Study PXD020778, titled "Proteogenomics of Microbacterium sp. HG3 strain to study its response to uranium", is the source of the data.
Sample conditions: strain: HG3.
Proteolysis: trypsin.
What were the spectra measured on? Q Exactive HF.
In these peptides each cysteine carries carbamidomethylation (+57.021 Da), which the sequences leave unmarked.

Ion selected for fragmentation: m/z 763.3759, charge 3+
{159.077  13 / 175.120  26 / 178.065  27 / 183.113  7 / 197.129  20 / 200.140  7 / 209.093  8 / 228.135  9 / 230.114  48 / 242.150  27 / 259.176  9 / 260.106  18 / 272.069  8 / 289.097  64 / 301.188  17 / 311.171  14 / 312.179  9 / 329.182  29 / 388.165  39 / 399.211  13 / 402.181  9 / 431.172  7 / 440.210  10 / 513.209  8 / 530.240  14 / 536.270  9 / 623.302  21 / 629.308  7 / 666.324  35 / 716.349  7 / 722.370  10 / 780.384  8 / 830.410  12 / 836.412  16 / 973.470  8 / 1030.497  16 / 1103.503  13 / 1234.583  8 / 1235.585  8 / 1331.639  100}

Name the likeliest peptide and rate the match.
1. AAVCQVTGAVPGFGHNVSHSHR: high

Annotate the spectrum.
1331.64 y12 | 289.10 internal CQ | 230.11 internal TGA | 388.17 internal VCQ | 666.32 y12^2+ | 329.18 internal QVT | 242.15 b3 | 175.12 y1 | 623.30 y5 | 197.13 internal VP | 260.11 internal VC | 1030.50 y9 | 836.41 y7 | 311.17 internal QVT-H2O | 530.24 b5 | 399.21 y3 | 159.08 internal TG | 830.41 y16^2+ | 722.37 y6 | 402.18 b4 | 312.18 y2 | 536.27 y4 | 228.14 internal QV | 1235.59 y11 iso1 | 513.21 b5-NH3 | 1234.58 y11 | 973.47 y8 | 200.14 internal QV-CO | 629.31 b6

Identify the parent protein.
50S ribosomal protein L28 (rpmB, A0ACD4B566, Microbacterium maritypicum), residues 2 to 23.

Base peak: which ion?
The ion at m/z 1331.639 is y12, corresponding to the last 12 residues (PGFGHNVSHSHR), charge 1+.